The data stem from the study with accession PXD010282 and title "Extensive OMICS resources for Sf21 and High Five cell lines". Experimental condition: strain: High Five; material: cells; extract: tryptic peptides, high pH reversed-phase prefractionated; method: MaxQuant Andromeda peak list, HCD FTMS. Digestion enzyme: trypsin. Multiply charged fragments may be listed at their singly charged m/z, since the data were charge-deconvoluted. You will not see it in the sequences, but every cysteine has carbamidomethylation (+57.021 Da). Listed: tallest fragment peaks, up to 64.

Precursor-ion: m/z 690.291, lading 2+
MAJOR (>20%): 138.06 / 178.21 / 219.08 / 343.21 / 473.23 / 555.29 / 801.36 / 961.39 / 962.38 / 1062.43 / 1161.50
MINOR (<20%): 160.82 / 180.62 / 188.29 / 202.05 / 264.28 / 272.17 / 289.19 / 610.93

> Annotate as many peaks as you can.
{"b2": 219.08, "y2": 272.17, "y3": 343.21, "y5": 555.29, "y7": 801.36, "y8": 961.39, "y9": 1062.43, "y10": 1161.50}

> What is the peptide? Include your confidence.
AM(ox)VTCMDPDAPR
Conf.: high

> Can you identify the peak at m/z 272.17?
Ion y2 is the peak at m/z 272.17: the last 2 residues (PR), charge 1+.

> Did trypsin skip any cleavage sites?
Count: 0.